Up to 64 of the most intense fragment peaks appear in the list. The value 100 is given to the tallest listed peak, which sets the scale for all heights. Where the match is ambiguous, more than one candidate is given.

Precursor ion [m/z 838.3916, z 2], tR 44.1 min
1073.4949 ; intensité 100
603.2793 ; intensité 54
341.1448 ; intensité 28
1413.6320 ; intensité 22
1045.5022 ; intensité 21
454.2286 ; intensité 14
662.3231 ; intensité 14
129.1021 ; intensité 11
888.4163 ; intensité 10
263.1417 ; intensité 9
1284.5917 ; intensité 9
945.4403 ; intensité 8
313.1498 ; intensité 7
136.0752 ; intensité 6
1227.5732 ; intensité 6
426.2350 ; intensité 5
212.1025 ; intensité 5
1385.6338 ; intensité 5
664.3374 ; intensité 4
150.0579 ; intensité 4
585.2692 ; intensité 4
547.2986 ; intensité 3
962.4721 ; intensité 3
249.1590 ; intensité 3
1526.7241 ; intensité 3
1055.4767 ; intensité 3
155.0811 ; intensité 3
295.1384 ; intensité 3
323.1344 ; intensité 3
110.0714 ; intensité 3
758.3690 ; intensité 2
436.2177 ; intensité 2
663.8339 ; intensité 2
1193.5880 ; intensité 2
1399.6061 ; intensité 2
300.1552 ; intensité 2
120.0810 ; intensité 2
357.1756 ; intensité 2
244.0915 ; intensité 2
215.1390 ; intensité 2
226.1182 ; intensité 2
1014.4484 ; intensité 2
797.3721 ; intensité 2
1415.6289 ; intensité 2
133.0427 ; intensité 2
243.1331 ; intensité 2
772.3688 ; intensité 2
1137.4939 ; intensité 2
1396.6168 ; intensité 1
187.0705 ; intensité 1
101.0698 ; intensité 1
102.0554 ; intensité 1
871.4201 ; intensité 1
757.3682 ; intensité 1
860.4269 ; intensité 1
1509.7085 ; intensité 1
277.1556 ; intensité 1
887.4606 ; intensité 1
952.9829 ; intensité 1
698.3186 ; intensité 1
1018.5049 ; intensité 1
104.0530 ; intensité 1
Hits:
* YLNRDPEGQPGGELM [99%]
PTMs: none; Calculated monoisotopic mass: 1674.7672 Da; Share of listed intensity explained: 85%; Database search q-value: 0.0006; Measured neutral mass: 1674.769 Da; Residues the ladder does not order: Y1-L2, N3-R4, P6-E7, P10-G11
Identified fragments:
1073.4949 ; intensité 100 "b9"
603.2793 ; intensité 54 "y6"
341.1448 ; intensité 28 "internal-PGGE"
1413.6320 ; intensité 22 "b13"
1045.5022 ; intensité 21 "a9"
454.2286 ; intensité 14 "internal-PGGEL"
662.3231 ; intensité 14 "b5"
129.1021 ; intensité 11 "none"
888.4163 ; intensité 10 "b7"
263.1417 ; intensité 9 "y2"
1284.5917 ; intensité 9 "b12"
945.4403 ; intensité 8 "b8"
313.1498 ; intensité 7 "none"
136.0752 ; intensité 6 "Y immonium"
1227.5732 ; intensité 6 "b11"
426.2350 ; intensité 5 "none"
212.1025 ; intensité 5 "internal-PGG"
1385.6338 ; intensité 5 "a13"
664.3374 ; intensité 4 "none"
150.0579 ; intensité 4 "y1"
585.2692 ; intensité 4 "y6-H2O"
547.2986 ; intensité 3 "b4"
962.4721 ; intensité 3 "none"
249.1590 ; intensité 3 "a2"
1526.7241 ; intensité 3 "b14"
1055.4767 ; intensité 3 "b9-H2O"
155.0811 ; intensité 3 "internal-PG"
295.1384 ; intensité 3 "none"
323.1344 ; intensité 3 "none"
110.0714 ; intensité 3 "none"
758.3690 ; intensité 2 "none"
436.2177 ; intensité 2 "none"
663.8339 ; intensité 2 "none"
1193.5880 ; intensité 2 "none"
1399.6061 ; intensité 2 "y13"
300.1552 ; intensité 2 "internal-GEL"
120.0810 ; intensité 2 "none"
357.1756 ; intensité 2 "internal-GGEL"
244.0915 ; intensité 2 "internal-GGE"
215.1390 ; intensité 2 "internal-EL-CO"
226.1182 ; intensité 2 "internal-QP"
1014.4484 ; intensité 2 "y10"
797.3721 ; intensité 2 "none"
1415.6289 ; intensité 2 "none"
133.0427 ; intensité 2 "none"
243.1331 ; intensité 2 "internal-EL"
772.3688 ; intensité 2 "none"
1137.4939 ; intensité 2 "none"
1396.6168 ; intensité 1 "b13-NH3"
187.0705 ; intensité 1 "internal-EG"
101.0698 ; intensité 1 "Q immonium"
102.0554 ; intensité 1 "E immonium"
871.4201 ; intensité 1 "none"
757.3682 ; intensité 1 "none"
860.4269 ; intensité 1 "a7"
1509.7085 ; intensité 1 "b14-NH3"
277.1556 ; intensité 1 "b2"
887.4606 ; intensité 1 "none"
952.9829 ; intensité 1 "none"
698.3186 ; intensité 1 "b13-H2O²⁺"
1018.5049 ; intensité 1 "none"
104.0530 ; intensité 1 "M immonium"

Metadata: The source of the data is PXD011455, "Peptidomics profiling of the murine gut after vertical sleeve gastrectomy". Source species: Mus musculus. The study asks whether raised plasma GLP-1 and PYY after bariatric surgery come from changes in gut hormone production. Peptides were profiled in stomach, intestinal regions and pancreas of mice after vertical sleeve gastrectomy or sham surgery. Experimental condition: extract: 80% acetonitrile supernatant, HLB solid phase extraction, reduced and alkylated peptides. Sample preparation did not include digestion with a protease. Acquisition was done on Q Exactive.